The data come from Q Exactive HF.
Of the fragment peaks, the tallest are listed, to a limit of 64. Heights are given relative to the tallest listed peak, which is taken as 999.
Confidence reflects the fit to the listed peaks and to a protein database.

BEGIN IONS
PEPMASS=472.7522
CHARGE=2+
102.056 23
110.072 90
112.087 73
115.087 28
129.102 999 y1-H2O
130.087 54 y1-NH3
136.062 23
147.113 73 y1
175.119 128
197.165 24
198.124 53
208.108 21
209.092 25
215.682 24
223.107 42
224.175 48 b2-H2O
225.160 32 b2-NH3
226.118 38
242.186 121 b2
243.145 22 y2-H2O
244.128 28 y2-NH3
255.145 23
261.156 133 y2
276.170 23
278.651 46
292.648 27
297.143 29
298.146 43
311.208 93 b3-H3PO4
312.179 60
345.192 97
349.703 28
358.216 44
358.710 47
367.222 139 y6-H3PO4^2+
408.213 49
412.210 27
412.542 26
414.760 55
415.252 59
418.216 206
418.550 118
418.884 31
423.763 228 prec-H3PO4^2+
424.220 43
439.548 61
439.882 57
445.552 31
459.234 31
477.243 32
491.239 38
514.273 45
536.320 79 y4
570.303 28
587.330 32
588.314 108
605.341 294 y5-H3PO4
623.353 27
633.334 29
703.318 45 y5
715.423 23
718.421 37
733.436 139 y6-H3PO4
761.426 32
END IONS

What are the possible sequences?
- IKS(ph)FKNK 0.99